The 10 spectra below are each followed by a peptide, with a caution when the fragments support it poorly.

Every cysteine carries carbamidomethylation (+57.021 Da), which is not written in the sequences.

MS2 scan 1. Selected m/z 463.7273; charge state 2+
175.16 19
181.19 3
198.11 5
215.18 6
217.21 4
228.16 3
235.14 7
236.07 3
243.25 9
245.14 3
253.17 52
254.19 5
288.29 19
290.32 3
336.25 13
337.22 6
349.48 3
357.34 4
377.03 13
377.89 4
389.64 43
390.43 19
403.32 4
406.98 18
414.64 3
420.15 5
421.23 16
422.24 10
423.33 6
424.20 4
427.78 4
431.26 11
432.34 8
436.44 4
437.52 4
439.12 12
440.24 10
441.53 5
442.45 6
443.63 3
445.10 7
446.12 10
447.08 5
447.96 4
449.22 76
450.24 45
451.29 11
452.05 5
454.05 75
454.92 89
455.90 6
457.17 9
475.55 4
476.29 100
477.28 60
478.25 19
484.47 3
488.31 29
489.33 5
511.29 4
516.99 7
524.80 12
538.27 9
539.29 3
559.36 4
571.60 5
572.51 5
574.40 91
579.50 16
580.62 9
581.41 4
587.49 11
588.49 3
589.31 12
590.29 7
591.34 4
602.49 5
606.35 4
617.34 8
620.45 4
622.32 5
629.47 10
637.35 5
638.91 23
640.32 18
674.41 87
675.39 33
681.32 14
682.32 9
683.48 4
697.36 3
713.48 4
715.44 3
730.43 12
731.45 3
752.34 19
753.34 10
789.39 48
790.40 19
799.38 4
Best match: HDWVVDR 99%
Calculated mass: 925.4406 Da
Mass error: -0.6 ppm
Explained intensity: 31%
Backbone bonds with an ion: 6 of 6
From protein: Holocytochrome c-type synthase (CGI_10004088, K1PBV7)
Location: 220-226
Matched peaks: 175.16 is y1, 290.32 is y2, 488.31 is y4, 674.41 is y5, 789.39 is y6, 253.17 is b2, 439.12 is b3, 538.27 is b4, 637.35 is b5, 752.34 is b6, 235.14 is b2-H2O, 421.23 is b3-H2O, 454.92 is precursor-H2O 2+, 489.33 is y4 M+1, 539.29 is b4 M+1, 675.39 is y5 M+1, 753.34 is b6 M+1, 790.40 is y6 M+1

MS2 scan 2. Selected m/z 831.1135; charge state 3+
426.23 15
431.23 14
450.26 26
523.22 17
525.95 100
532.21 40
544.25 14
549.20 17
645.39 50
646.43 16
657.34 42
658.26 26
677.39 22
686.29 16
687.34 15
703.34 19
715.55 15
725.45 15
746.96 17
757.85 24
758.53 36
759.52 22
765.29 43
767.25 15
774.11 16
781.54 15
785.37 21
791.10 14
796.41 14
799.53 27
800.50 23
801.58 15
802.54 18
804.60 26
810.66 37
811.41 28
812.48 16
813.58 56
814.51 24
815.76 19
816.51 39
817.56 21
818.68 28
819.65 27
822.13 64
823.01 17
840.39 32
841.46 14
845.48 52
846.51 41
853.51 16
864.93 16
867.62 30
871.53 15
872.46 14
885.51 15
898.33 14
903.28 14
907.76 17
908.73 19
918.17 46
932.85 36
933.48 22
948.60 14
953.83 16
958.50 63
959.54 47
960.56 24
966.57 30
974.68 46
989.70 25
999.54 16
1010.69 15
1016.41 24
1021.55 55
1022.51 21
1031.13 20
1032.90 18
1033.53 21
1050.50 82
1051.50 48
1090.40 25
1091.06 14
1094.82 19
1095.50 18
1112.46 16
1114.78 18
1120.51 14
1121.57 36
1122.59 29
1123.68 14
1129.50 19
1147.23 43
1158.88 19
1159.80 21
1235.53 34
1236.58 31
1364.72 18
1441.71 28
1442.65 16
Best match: MDLALLTLQLEAEPLYQVFQR 99%
Calculated mass: 2490.3192 Da
Mass error: -0.2 ppm
Explained intensity: 32%
Backbone bonds with an ion: 12 of 20
Matched peaks: 450.26 is y3, 549.20 is y4, 677.39 is y5, 840.39 is y6, 1050.50 is y8, 525.95 is y8 2+, 746.96 is y12 2+, 810.66 is y13 2+, 867.62 is y14 2+, 918.17 is y15 2+, 974.68 is y16 2+, 1031.13 is y17 2+, 431.23 is b4, 544.25 is b5, 657.34 is b6, 758.53 is b7, 871.53 is b8, 999.54 is b9, 1112.46 is b10, 1441.71 is b13, 1021.55 is b18 2+, 1033.53 is y8-NH3, 853.51 is b8-H2O, 759.52 is b7 M+1, 841.46 is y6 M+1, 1051.50 is y8 M+1, 1442.65 is b13 M+1

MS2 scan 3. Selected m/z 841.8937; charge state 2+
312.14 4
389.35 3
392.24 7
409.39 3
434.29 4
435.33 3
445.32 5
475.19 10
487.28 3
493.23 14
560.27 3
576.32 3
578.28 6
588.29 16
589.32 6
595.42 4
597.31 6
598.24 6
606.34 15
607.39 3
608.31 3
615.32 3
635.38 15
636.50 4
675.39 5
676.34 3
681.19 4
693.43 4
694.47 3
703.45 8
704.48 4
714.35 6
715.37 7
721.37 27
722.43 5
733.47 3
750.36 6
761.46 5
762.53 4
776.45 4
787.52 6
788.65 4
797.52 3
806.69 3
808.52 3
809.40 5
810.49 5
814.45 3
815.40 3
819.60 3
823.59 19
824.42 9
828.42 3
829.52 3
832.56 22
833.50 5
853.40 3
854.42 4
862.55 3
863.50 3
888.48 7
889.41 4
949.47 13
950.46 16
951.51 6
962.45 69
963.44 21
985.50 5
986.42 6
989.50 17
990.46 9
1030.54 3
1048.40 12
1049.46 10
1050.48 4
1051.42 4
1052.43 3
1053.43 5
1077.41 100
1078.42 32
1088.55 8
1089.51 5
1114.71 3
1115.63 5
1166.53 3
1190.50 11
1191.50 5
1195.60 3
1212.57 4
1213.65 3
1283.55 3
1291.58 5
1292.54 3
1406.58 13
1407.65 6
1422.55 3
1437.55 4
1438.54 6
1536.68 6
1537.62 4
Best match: YIDTIDPDDPEYVK 99%
Calculated mass: 1681.7723 Da
Mass error: +0.3 ppm
Explained intensity: 54%
Backbone bonds with an ion: 10 of 13
Matched peaks: 409.39 is y3, 635.38 is y5, 750.36 is y6, 962.45 is y8, 1077.41 is y9, 1190.50 is y10, 1291.58 is y11, 1406.58 is y12, 493.23 is b4, 606.34 is b5, 721.37 is b6, 1048.40 is b9, 1437.55 is b12, 1536.68 is b13, 475.19 is b4-H2O, 588.29 is b5-H2O, 1030.54 is b9-H2O, 578.28 is a5, 693.43 is a6, 607.39 is b5 M+1, 636.50 is y5 M+1, 722.43 is b6 M+1, 963.44 is y8 M+1, 1049.46 is b9 M+1, 1078.42 is y9 M+1, 1191.50 is y10 M+1, 1292.54 is y11 M+1, 1407.65 is y12 M+1, 1537.62 is b13 M+1

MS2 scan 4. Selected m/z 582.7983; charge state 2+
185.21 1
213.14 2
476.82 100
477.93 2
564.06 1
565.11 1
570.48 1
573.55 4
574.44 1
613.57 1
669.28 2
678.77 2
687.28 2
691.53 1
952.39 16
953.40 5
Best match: IVPSVYEDSR 60%
Matched peaks: 669.28 is y5, 952.39 is y8, 476.82 is y8 2+, 213.14 is b2, 185.21 is a2, 953.40 is y8 M+1

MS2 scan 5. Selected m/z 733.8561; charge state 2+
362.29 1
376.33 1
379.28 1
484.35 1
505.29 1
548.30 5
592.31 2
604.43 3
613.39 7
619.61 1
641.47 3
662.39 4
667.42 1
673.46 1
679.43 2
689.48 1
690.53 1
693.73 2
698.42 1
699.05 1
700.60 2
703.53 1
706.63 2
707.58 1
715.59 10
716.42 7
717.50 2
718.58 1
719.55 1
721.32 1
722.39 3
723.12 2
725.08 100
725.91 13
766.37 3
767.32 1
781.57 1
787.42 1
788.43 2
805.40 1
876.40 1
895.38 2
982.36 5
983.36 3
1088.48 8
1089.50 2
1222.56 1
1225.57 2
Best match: QLHPDVDTGDLEK 90%
Calculated mass: 1465.7049 Da
Mass error: -4.9 ppm
Explained intensity: 56%
Backbone bonds with an ion: 2 of 12
Matched peaks: 1088.48 is y10, 1225.57 is y11, 613.39 is y11 2+, 604.43 is y11-H2O 2+, 725.08 is precursor-H2O 2+, 1089.50 is y10 M+1

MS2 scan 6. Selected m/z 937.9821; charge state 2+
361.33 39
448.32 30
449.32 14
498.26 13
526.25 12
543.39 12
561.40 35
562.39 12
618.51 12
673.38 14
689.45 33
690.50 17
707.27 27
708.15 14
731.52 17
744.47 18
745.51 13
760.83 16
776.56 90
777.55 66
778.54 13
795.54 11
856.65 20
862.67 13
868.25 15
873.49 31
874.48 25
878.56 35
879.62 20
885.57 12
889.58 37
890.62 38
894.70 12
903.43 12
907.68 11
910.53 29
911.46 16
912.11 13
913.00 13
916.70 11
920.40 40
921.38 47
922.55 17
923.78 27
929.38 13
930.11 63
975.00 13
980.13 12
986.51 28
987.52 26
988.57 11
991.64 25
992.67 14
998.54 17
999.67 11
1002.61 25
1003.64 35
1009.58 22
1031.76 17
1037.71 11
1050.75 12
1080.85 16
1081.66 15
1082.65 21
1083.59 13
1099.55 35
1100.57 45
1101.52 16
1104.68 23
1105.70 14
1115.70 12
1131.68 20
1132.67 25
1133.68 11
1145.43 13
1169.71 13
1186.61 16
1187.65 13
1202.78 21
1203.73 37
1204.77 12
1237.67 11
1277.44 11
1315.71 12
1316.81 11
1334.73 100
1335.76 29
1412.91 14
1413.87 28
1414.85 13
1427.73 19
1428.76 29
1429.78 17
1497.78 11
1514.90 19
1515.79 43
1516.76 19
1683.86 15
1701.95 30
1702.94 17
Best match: DTMDPIAELLSQLSSVR 99%
Calculated mass: 1873.9455 Da
Mass error: +2.2 ppm
Explained intensity: 28%
Backbone bonds with an ion: 11 of 16
Matched peaks: 361.33 is y3, 448.32 is y4, 561.40 is y5, 689.45 is y6, 776.56 is y7, 889.58 is y8, 1002.61 is y9, 1131.68 is y10, 1202.78 is y11, 1315.71 is y12, 1412.91 is y13, 673.38 is b6, 744.47 is b7, 873.49 is b8, 986.51 is b9, 1099.55 is b10, 1186.61 is b11, 1427.73 is b13, 1514.90 is b14, 543.39 is y5-H2O, 1497.78 is b14-NH3, 1683.86 is b16-NH3, 562.39 is y5 M+1, 690.50 is y6 M+1, 1187.65 is b11 M+1, 1316.81 is y12 M+1

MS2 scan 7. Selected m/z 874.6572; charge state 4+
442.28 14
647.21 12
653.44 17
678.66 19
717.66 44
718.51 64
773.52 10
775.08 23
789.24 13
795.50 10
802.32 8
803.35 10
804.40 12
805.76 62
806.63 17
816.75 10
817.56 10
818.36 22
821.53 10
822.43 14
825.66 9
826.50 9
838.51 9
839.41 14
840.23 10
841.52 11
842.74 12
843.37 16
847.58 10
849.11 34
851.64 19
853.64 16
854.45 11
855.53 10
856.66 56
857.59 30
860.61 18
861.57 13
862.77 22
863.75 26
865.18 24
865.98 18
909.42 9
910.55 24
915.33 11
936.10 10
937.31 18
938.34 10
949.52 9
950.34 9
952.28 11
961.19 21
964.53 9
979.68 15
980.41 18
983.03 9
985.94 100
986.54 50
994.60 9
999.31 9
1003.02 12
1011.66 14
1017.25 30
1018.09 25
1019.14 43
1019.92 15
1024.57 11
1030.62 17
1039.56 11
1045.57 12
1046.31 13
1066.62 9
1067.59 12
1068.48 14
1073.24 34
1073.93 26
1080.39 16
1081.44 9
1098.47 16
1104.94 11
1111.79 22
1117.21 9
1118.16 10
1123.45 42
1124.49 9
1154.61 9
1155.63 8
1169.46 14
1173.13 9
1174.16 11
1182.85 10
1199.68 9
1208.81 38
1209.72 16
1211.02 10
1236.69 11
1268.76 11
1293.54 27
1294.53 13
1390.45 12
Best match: YDYVGQLLKPGEVPHDYTDTEDENPEKSEK 99%
Calculated mass: 3494.6002 Da
Mass error: -0.1 ppm
Explained intensity: 21%
Backbone bonds with an ion: 10 of 29
Matched peaks: 717.66 is y6, 1017.25 is y17 2+, 1208.81 is y21 2+, 985.94 is y26 3+, 1019.14 is y27 3+, 1073.24 is y28 3+, 442.28 is b3, 839.41 is b7, 849.11 is b15 2+, 1211.02 is b21 2+, 1268.76 is b22 2+, 1390.45 is b24 2+

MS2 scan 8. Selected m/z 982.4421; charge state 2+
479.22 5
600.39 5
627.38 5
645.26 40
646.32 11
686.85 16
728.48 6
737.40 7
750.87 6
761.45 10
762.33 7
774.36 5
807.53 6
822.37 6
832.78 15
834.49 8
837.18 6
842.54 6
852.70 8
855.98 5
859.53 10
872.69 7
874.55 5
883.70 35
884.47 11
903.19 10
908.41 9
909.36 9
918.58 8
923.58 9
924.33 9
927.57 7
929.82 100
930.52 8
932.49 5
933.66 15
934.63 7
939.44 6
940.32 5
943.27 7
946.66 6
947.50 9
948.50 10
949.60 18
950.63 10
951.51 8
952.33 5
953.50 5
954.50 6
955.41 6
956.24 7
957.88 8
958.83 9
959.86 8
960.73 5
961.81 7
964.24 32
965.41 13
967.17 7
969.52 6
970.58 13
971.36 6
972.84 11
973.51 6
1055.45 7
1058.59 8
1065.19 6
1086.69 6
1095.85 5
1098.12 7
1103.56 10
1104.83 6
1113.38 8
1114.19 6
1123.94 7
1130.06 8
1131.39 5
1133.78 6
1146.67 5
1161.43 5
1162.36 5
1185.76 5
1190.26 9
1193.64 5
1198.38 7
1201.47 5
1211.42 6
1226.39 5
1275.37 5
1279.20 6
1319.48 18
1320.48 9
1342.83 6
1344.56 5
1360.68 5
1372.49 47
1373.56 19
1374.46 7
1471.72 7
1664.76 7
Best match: WIYEPDEQEEPPFER 99%
Calculated mass: 1962.8636 Da
Mass error: +3.1 ppm
Explained intensity: 19%
Backbone bonds with an ion: 4 of 14
Matched peaks: 645.26 is y5, 774.36 is y6, 1372.49 is y11, 686.85 is y11 2+, 1664.76 is y13, 832.78 is y13 2+, 1319.48 is b10, 646.32 is y5 M+1, 1320.48 is b10 M+1, 1373.56 is y11 M+1

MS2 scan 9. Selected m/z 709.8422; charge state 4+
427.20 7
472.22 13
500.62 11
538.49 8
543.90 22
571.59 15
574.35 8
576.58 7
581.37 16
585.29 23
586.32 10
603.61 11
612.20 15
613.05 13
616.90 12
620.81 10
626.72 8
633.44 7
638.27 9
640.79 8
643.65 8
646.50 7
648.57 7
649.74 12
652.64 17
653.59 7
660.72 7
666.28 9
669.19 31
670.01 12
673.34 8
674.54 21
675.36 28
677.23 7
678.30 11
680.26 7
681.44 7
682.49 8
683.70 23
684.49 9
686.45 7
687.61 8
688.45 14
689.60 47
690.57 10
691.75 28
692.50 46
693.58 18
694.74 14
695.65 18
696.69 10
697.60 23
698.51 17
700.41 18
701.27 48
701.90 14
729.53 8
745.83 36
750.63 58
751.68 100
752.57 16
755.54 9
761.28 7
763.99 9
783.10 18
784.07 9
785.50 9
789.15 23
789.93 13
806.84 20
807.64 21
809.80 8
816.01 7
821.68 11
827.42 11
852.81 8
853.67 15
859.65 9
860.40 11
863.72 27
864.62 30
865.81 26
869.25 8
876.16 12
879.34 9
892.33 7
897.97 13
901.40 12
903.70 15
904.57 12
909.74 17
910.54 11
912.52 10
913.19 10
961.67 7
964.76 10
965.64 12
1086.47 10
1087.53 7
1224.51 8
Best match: (pyro)-QMDNLWHTTNIYLHPTIHQYAEK 99%
Calculated mass: 2835.3439 Da
Mass error: -1.5 ppm
Explained intensity: 21%
Backbone bonds with an ion: 7 of 22
Matched peaks: 638.27 is y5, 1086.47 is y9, 750.63 is y12 2+, 689.60 is y17 3+, 751.68 is y18 3+, 472.22 is b4, 585.29 is b5, 1224.51 is b10, 876.16 is b14 2+, 669.19 is y11 2+ or b11 2+, 586.32 is b5 M+1, 1087.53 is y9 M+1

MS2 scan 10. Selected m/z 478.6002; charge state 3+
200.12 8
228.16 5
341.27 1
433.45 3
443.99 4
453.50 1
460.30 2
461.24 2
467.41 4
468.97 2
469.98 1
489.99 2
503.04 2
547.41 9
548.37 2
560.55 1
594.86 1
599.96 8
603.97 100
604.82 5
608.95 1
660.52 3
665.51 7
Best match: NILDIVSANYRR 90%
Calculated mass: 1432.7787 Da
Mass error: +0.1 ppm
Explained intensity: 74%
Backbone bonds with an ion: 5 of 11
Matched peaks: 433.45 is y7 2+, 489.99 is y8 2+, 547.41 is y9 2+, 603.97 is y10 2+, 660.52 is y11 2+, 228.16 is b2, 200.12 is a2

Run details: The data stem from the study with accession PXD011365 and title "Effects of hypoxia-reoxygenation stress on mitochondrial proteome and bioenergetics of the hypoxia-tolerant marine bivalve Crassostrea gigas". The sample is from Magallana gigas. Proteins were proteolysed with trypsin. The fragment scans are low resolution (about ±0.5 m/z).